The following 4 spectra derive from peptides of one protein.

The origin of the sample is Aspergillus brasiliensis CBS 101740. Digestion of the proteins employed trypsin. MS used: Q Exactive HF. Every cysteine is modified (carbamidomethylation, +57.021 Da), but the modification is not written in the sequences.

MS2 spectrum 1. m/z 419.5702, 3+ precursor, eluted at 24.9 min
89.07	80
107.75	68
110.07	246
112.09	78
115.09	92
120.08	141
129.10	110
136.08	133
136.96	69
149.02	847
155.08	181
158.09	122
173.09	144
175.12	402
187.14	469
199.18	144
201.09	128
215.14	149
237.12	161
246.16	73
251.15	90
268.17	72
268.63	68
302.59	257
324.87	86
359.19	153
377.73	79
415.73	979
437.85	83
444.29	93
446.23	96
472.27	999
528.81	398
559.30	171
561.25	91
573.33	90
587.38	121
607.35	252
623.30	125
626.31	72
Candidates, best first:
- EAIILRDEAAR (0.99)
Labelled peaks: 175.12: y1 | 246.16: y2 | 446.23: y4 | 359.19: y6 2+ | 415.73: y7 2+ | 472.27: y8 2+ | 528.81: y9 2+ | 201.09: b2 | 158.09: y1-NH3 | 173.09: a2 | 112.09: immonium R-NH3

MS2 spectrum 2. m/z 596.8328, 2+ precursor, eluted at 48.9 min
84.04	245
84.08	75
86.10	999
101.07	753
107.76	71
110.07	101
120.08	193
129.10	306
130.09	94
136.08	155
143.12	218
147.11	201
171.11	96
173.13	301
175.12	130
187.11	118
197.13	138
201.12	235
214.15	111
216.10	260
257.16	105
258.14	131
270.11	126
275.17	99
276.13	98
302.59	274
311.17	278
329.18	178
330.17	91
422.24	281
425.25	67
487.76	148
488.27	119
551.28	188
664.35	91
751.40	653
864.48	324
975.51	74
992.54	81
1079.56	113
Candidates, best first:
- LSQISIEFQK (0.99)
Labelled peaks: 147.11: y1 | 275.17: y2 | 422.24: y3 | 551.28: y4 | 751.40: y6 | 864.48: y7 | 992.54: y8 | 1079.56: y9 | 201.12: b2 | 329.18: b3 | 129.10: y1-H2O | 130.09: y1-NH3 | 257.16: y2-H2O | 258.14: y2-NH3 | 975.51: y8-NH3 | 487.76: y8-H2O 2+ | 311.17: b3-H2O | 173.13: a2 | 216.10: internal SQ | 276.13: internal FQ | 330.17: internal SIE | 84.04: immonium E-H2O | 84.08: immonium K-NH3 | 86.10: immonium L/I | 101.07: immonium Q | 120.08: immonium F

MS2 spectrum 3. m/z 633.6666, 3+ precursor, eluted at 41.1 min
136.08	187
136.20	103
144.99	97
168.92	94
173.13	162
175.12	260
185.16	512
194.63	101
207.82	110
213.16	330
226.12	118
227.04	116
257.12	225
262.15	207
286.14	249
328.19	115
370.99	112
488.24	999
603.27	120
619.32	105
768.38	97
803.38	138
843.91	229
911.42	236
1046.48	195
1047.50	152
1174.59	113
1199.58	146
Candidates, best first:
- LVDAVLNKNESLDPESR (0.99)
Labelled peaks: 175.12: y1 | 262.15: y2 | 488.24: y4 | 603.27: y5 | 803.38: y7 | 1046.48: y9 | 1174.59: y10 | 843.91: y15 2+ | 213.16: b2 | 185.16: a2 | 286.14: internal VDA

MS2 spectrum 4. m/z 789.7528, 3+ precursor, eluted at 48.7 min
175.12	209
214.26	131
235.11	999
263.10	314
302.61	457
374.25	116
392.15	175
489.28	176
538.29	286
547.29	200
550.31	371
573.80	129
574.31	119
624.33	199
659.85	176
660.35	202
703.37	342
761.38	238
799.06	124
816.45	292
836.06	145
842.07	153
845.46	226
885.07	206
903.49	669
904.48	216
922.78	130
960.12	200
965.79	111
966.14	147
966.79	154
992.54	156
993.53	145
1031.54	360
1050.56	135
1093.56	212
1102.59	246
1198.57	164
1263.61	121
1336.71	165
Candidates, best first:
- RPPQAPPTFTATAQSIVDDAKR (0.99)
Labelled peaks: 175.12: y1 | 374.25: y3 | 489.28: y4 | 703.37: y6 | 816.45: y7 | 903.49: y8 | 1031.54: y9 | 1102.59: y10 | 550.31: b5 | 845.46: b8 | 992.54: b9 | 547.29: b10 2+ | 1336.71: b13 | 538.29: b10-H2O 2+ | 573.80: b11-H2O 2+ | 624.33: b12-H2O 2+ | 659.85: b13-H2O 2+ | 660.35: b13-NH3 2+

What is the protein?
Peptidase M3A/M3B catalytic domain-containing protein (ASPBRDRAFT_54188, A0A1L9UL03).

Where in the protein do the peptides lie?
RPPQAPPTFTATAQSIVDDAKR (8-29), LVDAVLNKNESLDPESR (112-128), LSQISIEFQK (161-170), EAIILRDEAAR (250-260).

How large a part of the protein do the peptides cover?
The peptides include 60 of the 716 residues of the protein (8%).